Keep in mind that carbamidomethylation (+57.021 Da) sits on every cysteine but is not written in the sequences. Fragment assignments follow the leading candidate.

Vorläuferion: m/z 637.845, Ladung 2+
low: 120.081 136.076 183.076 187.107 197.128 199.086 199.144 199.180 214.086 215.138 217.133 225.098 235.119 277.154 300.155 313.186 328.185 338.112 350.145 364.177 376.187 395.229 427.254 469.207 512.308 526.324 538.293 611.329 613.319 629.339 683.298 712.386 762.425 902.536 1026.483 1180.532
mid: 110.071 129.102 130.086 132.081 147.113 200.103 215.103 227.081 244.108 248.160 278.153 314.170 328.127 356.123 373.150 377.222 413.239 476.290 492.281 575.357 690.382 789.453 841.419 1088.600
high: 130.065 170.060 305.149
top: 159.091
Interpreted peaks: y1 at 147.113, y2 at 278.153, y3 at 377.222, y4 at 476.290, y5 at 575.357, y6 at 690.382, y7 at 789.453, y7++ at 395.229, y8 at 902.536, y10 at 1088.600, b2 at 244.108, b3 at 373.150, y1-H2O at 129.102, y1-NH3 at 130.086, internal-GEI at 300.155, internal-VDV at 314.170, internal-IVD at 328.185, internal-VDVV at 413.239, internal-IVDV at 427.254, W immonium at 159.091
Best hit: WGEIVDVVVMK, probability 0.99
PTMs: none | Theoretical neutral mass: 1273.6740 Da | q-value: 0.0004 | Measured neutral mass: 1273.675 Da | Order not shown by the fragments: none

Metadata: The study covers Spodoptera frugiperda and Trichoplusia ni. Conditions of this sample: strain: Sf21; material: cells; extract: tryptic peptides, high pH reversed-phase prefractionated; method: MaxQuant Andromeda peak list, HCD FTMS. The protein sample was treated with trypsin for digestion. Multiply charged fragments may be listed at their singly charged m/z, since the data were charge-deconvoluted.